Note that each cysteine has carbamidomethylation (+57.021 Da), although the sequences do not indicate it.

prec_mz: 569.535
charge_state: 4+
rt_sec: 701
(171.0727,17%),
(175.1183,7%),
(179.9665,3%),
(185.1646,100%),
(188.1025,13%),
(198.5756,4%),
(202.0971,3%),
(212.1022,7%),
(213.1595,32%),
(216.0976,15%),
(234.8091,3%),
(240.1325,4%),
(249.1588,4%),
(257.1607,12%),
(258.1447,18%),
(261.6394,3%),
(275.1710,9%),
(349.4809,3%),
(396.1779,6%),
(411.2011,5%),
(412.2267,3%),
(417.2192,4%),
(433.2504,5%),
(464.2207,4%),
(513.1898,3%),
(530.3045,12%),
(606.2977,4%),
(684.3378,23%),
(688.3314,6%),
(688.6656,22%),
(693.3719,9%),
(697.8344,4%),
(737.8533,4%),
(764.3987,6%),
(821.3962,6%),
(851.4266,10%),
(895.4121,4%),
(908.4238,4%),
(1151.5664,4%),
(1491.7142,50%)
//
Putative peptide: IVYLRPGYGSSSSSHNASHQK
Match probability: 0.90
Other candidates: nothing close
Mods: none
Bond coverage: 6 of 20
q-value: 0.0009
Protein: Dihydroxyacetone kinase (SMACR_02626, A0A8S9A4M4)
Species: Sordaria macrospora
Precursor neutral mass: 2274.111 Da
Residues the ladder does not order: I1-V2, Y3-S13, N16-S18, Q20-K21
Fragment ions: 275.17 = y2 +QK; 412.23 = y3 +H; 684.34 = y6 +NAS; 821.40 = y7 +H; 411.20 = y7++; 908.42 = y8 +S; 688.33 = y19+++; 213.16 = b2 +IV; 257.16 = y2-H2O; 258.14 = y2-NH3; 185.16 = a2; 433.25 = int YLR; 530.30 = int YLRP

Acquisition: organism=Sordaria macrospora. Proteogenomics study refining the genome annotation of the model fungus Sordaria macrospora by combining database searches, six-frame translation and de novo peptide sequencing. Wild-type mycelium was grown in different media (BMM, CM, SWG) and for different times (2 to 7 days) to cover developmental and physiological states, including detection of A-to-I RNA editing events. Recorded for this sample: strain: R19027 (wild type); genotype: wild type; genome: PRJNA391581; material: mycelium; time: 7 days; medium: BMM liquid medium; method: trypsin digestion, pH 8. Digest: trypsin.